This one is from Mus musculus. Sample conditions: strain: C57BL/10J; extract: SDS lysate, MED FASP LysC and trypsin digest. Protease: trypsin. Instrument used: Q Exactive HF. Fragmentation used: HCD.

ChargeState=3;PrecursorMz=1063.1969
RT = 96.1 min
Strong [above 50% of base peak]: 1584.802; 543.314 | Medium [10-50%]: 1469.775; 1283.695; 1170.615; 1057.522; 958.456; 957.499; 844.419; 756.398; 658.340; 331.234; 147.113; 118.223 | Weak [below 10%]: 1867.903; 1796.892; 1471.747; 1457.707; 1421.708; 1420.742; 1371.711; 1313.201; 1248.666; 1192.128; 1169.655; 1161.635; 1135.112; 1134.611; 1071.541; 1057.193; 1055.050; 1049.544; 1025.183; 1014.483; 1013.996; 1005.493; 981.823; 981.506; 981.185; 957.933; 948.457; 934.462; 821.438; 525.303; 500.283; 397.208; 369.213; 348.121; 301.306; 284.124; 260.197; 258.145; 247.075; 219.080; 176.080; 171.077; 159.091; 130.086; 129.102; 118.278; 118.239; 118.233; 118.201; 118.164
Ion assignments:
m/z 129.102: y1-H2O
m/z 130.086: y1-NH3
m/z 147.113: y1
m/z 219.080: a2
m/z 247.075: b2
m/z 258.145: y2-NH3
m/z 348.121: b3
m/z 500.283: y4
m/z 821.438: y14(2+)
m/z 1057.193: parent-H2O(3+)
m/z 1057.522: parent-NH3(3+)
m/z 1134.611: y19(2+)
m/z 1135.112: y19(2+) 13C
m/z 1161.635: y10
m/z 1192.128: y20(2+)
m/z 1248.666: y21(2+)
m/z 1420.742: y24(2+)
Candidate sequences:
- DMTSEQLDEILRDHTEIVFARTSPQQK (high)
PTMs: none | Molecular formula: C135H219N39O48S | Theoretical neutral mass: 3186.5615 Da | Precursor error: +2.3 ppm | Matched intensity: 17% | Bonds covered: 9 of 26 | Taxon: Mus musculus | Measured neutral mass: 3186.569 Da
Another precursor seems to contribute: GRIAVGSDSDLVIWDPDALK, charge 2, m/z 1064.06; its peaks: y2 260.197, y3 331.234, y5 543.314, y6 658.340, b8 756.398, y7 844.419, y8 957.499, b10 958.456, b11 1071.541, y10 1169.655, b12 1170.615, b13 1283.695, y12 1371.711, b14 1469.775, b15 1584.802, b17 1796.892